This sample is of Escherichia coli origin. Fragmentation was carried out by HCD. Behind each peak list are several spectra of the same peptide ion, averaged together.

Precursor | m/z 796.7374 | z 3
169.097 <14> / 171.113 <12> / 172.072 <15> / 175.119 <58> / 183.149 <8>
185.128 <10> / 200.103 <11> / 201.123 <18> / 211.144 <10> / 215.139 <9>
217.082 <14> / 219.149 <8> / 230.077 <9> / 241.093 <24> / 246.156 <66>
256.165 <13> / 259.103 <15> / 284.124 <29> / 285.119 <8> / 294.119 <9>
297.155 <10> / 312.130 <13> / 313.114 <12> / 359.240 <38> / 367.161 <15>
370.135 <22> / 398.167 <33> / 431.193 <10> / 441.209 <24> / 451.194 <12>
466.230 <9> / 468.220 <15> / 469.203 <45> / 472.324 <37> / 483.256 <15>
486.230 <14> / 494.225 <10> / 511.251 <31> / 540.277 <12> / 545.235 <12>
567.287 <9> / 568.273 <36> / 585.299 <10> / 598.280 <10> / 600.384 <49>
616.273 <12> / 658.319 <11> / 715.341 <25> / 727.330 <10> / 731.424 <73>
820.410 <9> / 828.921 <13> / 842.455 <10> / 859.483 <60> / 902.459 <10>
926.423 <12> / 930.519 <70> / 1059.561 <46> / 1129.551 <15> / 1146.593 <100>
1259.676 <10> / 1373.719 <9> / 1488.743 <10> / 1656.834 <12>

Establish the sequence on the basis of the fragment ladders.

For the precursor at m/z 796.7374 in charge state 3+, the neutral mass is 2387.190 Da.

Reading the y ions from the C-terminus, with water plus a proton (19.018) as the start:
y1 175.119: +156.101 = R
y2 246.156: +71.037 = A
y3 359.240: +113.084 = L/I
y4 472.324: +113.084 = L/I
y5 600.384: +128.060 = Q
y6 731.424: +131.040 = M
y7 859.483: +128.059 = Q
y8 930.519: +71.036 = A
y9 1059.561: +129.042 = E
y10 1146.593: +87.032 = S
y11 1259.676: +113.083 = L/I
y12 1373.719: +114.043 = N
y13 1488.743: +115.024 = D
y15 1656.834: +168.091 = a gap that may be A + P (this step gives no order)
The whole peptide (MH+) lies 731.36 above the last y ion, matching a gap, left open

b ladder as read from the N-terminus, with a proton (1.007) as the base:
b2 172.072: +171.065 = a gap that may be G + N (this step gives no order)
b3 259.103: +87.031 = S
b(n) 486.230: +227.127 = a gap that may be A + R, or L/I + N, or Q + V (this step gives no order)
b(n) 585.299: +99.069 = V

Given the precursor mass, the b ion at 585.299 and the y ion at 1656.834 break bonds that are 147.07 apart: F

From these steps alone: [gap 171.065]S[gap 227.127]VF[gap 168.091]DNLSEAQMQLLAR. Leu and Ile weigh the same, so both are written L.

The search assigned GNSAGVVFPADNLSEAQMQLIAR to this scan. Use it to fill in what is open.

- GN: calculated 171.064, observed 171.065
- AGV: calculated 227.127, observed 227.127
- PA: calculated 168.090, observed 168.091
Total: 2387.190 Da calculated, 2387.190 Da from the precursor.

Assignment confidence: very strong
Labelled peaks:
  175.119 y1
  246.156 y2
  359.240 y3
  472.324 y4
  600.384 y5
  731.424 y6
  859.483 y7
  930.519 y8
  1059.561 y9
  1146.593 y10
  1259.676 y11
  1373.719 y12
  1488.743 y13
  1656.834 y15
  828.921 y15^2
  902.459 y16^2
  172.072 b2
  259.103 b3
  486.230 b6
  585.299 b7
  842.455 y7-NH3
  820.410 y15-NH3^2
  241.093 b3-H2O
  312.130 b4-H2O
  313.114 b4-NH3
  370.135 b5-NH3
  468.220 b6-H2O
  469.203 b6-NH3
  567.287 b7-H2O
  568.273 b7-NH3
  715.341 b8-NH3
  169.097 internal-PA
  185.128 internal-IA
  200.103 internal-AQ
  201.123 internal-LS
  217.082 internal-SE
  230.077 internal-DN
  256.165 internal-GVV
  284.124 internal-PAD
  398.167 internal-PADN
  431.193 internal-FPAD
  511.251 internal-PADNL
  598.280 internal-PADNLS